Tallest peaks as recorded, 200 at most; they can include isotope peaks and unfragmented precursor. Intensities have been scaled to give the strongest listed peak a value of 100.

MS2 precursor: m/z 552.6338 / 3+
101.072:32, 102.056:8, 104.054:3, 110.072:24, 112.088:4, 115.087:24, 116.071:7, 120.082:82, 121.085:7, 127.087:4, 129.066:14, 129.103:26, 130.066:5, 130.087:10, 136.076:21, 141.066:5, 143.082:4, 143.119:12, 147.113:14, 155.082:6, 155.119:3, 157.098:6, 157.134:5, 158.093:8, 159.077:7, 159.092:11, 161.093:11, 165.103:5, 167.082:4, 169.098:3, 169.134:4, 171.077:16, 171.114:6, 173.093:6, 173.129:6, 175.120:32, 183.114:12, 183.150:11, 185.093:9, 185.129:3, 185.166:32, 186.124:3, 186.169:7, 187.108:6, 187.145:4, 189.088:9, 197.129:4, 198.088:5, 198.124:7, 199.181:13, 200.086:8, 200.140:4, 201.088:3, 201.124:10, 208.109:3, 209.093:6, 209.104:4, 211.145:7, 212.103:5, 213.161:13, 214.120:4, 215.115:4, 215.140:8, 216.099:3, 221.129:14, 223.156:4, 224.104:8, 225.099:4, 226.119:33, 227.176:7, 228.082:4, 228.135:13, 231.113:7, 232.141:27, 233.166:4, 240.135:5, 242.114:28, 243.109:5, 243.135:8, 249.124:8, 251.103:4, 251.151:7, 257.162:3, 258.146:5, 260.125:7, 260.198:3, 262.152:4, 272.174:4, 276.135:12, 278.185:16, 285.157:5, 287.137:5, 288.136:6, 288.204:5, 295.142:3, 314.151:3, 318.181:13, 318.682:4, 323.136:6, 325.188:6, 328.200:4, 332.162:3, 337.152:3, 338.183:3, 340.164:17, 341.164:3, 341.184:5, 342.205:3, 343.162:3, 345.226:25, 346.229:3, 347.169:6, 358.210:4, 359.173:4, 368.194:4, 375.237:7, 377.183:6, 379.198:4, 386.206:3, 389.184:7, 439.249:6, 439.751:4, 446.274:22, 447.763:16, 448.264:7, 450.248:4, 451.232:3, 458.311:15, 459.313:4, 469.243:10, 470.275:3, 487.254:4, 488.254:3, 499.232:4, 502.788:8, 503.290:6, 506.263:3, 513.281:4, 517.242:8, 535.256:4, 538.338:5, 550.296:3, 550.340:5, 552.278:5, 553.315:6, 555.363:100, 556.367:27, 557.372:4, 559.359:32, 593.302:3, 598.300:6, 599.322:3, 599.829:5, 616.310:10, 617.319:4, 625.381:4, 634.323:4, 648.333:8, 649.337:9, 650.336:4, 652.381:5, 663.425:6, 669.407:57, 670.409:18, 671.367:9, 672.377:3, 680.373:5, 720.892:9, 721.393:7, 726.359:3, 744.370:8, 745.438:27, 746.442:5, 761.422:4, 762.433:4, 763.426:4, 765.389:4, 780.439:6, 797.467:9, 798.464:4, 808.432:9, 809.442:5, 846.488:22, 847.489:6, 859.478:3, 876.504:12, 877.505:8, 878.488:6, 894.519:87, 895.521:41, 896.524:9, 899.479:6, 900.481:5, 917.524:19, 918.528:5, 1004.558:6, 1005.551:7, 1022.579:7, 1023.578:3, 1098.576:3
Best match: GAVGTTFQPQNPLLGR
Assignment confidence: 0.99
Other candidates: -
Mods: none
Precursor mass error: +0.3 ppm
Explained intensity: 54%
From protein: Metastasis-associated protein MTA3 (MTA3, Q9BTC8)
Marked peaks: y1 (175.120), y2 (232.141), y3 (345.226), y4 (458.311), y5 (555.363), y5^2 (278.185), y6 (669.407), y7 (797.467), y8 (894.519), y8^2 (447.763), y9 (1022.579), b2 (129.066), b3 (228.135), b4 (285.157), b5 (386.206), b6 (487.254), b7 (634.323), y1-17 (158.093), y2-17 (215.115), y3-17 (328.200), y5-17 (538.338), y6-17 (652.381), y7-17 (780.439), y8-17^2 (439.249), y9-17 (1005.551), b5-18 (368.194), b6-18 (469.243), b7-18 (616.310), b8-18 (744.370), a2 (101.072), a3 (200.140), a4 (257.162), a5 (358.210), internal-VG-28 (129.103), internal-GT-18 (141.066), internal-AV-28 (143.119), internal-VG (157.098), internal-GT (159.077), internal-AV (171.114), internal-PL-28 (183.150), internal-QP-28 (198.124), internal-LL-28 (199.181), internal-PL (211.145), internal-NP (212.103), internal-TF-28 (221.129), internal-QP (226.119), internal-LL (227.176), internal-TF-18 (231.113), internal-VGT-18 (240.135), internal-GTT-18 (242.114), internal-QN (243.109), internal-TF (249.124), internal-VGT (258.146), internal-GTT (260.125), internal-FQ (276.135), internal-NPL (325.188), internal-PQN (340.164), internal-TFQ-18 (359.173), internal-TFQ (377.183), R-17 immonium (112.088), F immonium (120.082), F immonium isotope (121.085), internal-PQN isotope (341.164), y3 isotope (346.229), y8-17^2 isotope (439.751), y8^2 isotope (448.264), y4 isotope (459.313), y5 isotope (556.367), y5 2nd isotope (557.372), b7-18 isotope (617.319), y6 isotope (670.409), y7 isotope (798.464), y8 isotope (895.521), y8 2nd isotope (896.524), y9 isotope (1023.578)

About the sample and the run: Sample species: Homo sapiens. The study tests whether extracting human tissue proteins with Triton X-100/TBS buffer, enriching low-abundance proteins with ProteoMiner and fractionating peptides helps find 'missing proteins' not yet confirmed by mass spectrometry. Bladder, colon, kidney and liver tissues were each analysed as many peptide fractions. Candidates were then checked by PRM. Conditions of this sample: material: bladder tissue; method: LC-MS/MS, Q Exactive HF. Method used for fragmentation: HCD.